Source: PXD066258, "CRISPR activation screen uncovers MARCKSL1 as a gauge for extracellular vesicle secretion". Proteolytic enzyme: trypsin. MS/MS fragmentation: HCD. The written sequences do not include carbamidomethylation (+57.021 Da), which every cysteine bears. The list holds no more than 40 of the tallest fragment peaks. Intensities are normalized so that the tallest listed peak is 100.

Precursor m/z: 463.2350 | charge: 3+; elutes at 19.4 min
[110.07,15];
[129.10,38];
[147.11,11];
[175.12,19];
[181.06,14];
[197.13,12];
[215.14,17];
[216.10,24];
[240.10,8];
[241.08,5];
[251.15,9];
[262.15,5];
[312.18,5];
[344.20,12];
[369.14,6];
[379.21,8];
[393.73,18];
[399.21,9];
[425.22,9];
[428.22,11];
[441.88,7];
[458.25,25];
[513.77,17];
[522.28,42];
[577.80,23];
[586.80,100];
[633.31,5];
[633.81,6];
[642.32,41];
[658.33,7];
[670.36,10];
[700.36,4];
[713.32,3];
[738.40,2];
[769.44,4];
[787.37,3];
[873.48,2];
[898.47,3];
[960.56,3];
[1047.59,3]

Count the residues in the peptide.
12 residues.

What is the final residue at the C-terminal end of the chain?
That is arginine (R).

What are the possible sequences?
SQEQEVLERGGR 99%

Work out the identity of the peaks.
175.12 y1; 344.20 y6++; 393.73 y7++; 458.25 y8++; 522.28 y9++; 586.80 y10++; 216.10 b2; 670.36 y6-NH3; 769.44 y7-NH3; 898.47 y8-NH3; 513.77 y9-NH3++; 577.80 y10-H2O++; 642.32 y11-NH3++

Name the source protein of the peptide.
Apoptotic chromatin condensation inducer in the nucleus (ACIN1, Q9UKV3), residues 328 to 339.